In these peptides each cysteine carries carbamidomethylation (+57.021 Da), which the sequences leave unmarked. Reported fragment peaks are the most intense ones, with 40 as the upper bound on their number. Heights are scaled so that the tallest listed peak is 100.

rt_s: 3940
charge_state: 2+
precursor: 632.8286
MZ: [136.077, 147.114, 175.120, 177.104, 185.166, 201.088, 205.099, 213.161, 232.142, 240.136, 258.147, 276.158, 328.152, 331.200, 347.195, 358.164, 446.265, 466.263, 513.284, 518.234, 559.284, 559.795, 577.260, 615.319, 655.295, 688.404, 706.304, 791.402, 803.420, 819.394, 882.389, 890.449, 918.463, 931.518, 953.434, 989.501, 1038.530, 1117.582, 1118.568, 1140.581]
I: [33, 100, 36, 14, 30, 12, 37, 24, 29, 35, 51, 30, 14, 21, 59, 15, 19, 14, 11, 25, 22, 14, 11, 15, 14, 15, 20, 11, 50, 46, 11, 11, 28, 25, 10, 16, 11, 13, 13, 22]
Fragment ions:
- 147.114: y1
- 177.104: a2
- 185.166: LV-CO internal
- 201.088: AE internal
- 205.099: b2
- 213.161: LV internal
- 258.147: y2-H2O
- 276.158: y2
- 347.195: y3
- 358.164: DEL internal
- 446.265: y4
- 466.263: y8^2
- 577.260: b5
- 706.304: b6
- 791.402: a7
- 803.420: y7
- 819.394: b7
- 918.463: b8
- 931.518: y8
- 989.501: b9
- 1117.582: y10
Suggested sequence: FGEKDELVAEK - 0.99
Formula: C56H89N13O20; Calculated monoisotopic mass: 1263.6347 Da; Error: +6.3 ppm; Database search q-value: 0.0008; Measured neutral mass: 1263.643 Da

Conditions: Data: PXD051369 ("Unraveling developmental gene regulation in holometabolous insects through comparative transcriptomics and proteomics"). Species of origin: Bombyx mori. Experimental condition: material: whole animal; time: egg, freshly laid (white); stage: egg. Digestion of the proteins employed trypsin. Tandem mass spectra were obtained on Orbitrap Exploris 480 by means of HCD fragmentation.